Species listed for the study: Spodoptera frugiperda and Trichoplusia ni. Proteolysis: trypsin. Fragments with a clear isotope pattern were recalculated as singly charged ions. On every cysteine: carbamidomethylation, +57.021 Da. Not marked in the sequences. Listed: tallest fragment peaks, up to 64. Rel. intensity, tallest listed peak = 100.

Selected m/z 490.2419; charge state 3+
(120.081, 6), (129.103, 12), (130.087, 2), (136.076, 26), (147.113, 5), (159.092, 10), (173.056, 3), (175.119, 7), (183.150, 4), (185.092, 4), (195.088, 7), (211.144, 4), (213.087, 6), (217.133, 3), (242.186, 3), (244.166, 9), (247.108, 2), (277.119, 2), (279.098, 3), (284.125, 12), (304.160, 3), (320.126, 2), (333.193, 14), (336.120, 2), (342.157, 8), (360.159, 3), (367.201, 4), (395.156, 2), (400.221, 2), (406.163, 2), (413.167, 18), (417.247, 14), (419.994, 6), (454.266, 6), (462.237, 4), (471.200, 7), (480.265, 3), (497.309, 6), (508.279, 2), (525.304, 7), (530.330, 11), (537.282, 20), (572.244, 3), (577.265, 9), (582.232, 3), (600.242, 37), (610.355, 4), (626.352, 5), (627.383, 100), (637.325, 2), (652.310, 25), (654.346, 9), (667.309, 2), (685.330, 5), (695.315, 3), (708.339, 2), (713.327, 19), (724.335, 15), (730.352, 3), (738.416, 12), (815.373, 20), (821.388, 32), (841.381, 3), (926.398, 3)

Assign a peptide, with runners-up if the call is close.
KIPDAEYDGFWK
Confidence in the match: secure

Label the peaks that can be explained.
mz,ion
120.081,imm F
129.103,y1-H2O
130.087,y1-NH3
136.076,imm Y
147.113,y1
159.092,imm W
242.186,b2
284.125,int. PDA
320.126,int. DGF
333.193,y2
336.120,int. YDG
413.167,int. PDAE
454.266,b4
480.265,y3
497.309,a5
508.279,b5-NH3
525.304,b5
537.282,y4
626.352,a6
637.325,b6-NH3
652.310,y5
654.346,b6
815.373,y6
926.398,y7-H2O

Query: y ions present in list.
y1, y2, y3, y4, y5 and y6.

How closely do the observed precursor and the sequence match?
Referenced to the computed m/z of 490.2418, the error is +0.3 ppm.

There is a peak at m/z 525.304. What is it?
The ion observed at m/z 525.304 is b5. It represents the first 5 residues (KIPDA), charge 1+.